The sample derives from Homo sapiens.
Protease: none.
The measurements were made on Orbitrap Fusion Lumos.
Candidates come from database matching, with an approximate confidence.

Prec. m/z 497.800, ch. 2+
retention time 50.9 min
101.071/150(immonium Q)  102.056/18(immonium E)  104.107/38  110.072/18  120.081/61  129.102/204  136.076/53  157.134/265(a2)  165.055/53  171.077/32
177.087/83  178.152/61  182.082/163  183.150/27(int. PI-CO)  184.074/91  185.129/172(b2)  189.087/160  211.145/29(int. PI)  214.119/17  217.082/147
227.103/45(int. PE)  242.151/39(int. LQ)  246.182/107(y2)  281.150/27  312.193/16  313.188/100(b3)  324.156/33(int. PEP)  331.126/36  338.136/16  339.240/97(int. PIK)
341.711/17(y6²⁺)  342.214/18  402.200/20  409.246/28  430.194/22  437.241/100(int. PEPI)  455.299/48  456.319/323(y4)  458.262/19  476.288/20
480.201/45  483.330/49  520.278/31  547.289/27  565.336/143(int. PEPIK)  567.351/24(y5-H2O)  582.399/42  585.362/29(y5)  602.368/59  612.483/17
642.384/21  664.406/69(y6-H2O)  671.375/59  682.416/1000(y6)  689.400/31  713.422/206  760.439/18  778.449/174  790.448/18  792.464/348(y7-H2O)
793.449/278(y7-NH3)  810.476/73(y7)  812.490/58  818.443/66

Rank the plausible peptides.
ALQPEPIKV
Probability correct: 99%

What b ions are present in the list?
b2 and b3.

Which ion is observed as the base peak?
The peak at m/z 682.416 is y6: the last 6 residues (PEPIKV), charge 1+.

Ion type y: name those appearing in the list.
y2, y4, y5, y6 and y7.